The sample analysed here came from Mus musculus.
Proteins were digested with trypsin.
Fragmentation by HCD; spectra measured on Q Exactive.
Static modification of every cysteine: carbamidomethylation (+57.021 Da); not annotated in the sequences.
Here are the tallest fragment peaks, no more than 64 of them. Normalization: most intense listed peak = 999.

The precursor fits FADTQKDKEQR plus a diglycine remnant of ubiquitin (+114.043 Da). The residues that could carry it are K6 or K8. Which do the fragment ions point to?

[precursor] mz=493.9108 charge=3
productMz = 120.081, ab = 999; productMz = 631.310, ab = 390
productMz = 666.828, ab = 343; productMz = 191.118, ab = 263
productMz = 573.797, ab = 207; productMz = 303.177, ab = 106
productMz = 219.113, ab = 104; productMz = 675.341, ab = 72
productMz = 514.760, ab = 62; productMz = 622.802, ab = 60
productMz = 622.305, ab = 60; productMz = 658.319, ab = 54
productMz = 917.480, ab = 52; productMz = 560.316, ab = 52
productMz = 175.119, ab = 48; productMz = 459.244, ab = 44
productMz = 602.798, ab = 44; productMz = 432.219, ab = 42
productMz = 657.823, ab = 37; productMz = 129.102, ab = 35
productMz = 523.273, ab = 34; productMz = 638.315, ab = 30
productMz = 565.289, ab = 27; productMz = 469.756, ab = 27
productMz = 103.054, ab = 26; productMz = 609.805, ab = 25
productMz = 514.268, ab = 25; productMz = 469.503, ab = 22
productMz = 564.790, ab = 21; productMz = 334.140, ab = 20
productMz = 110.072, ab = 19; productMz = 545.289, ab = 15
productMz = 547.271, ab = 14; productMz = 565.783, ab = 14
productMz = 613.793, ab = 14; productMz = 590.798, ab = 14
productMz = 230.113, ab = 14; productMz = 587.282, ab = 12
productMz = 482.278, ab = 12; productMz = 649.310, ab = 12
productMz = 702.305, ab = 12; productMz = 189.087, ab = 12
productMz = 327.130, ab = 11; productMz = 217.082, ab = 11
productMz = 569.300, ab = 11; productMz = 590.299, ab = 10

K6 fits y_4 at 560.316 and y_5 at 675.341; the alternative, K8, fails to. The position is K6, as in FADTQK(+114.04)DKEQR.

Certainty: 99%
Interpreted peaks:
* 175.12 = y_1
* 303.18 = y_2
* 432.22 = y_3
* 560.32 = y_4
* 675.34 = y_5
* 917.48 = y_6
* 459.24 = y_6++
* 523.27 = y_7++
* 573.80 = y_8++
* 631.31 = y_9++
* 666.83 = y_10++
* 219.11 = b_2
* 334.14 = b_3
* 658.32 = y_5-NH3
* 514.27 = y_7-H2O++
* 514.76 = y_7-NH3++
* 564.79 = y_8-H2O++
* 565.29 = y_8-NH3++
* 622.31 = y_9-H2O++
* 622.80 = y_9-NH3++
* 657.82 = y_10-H2O++
* 191.12 = a_2
* 189.09 = internal-DT-CO
* 217.08 = internal-DT
* 230.11 = internal-TQ
* 587.28 = internal-DTQK(+114.04)
* 120.08 = Imm-F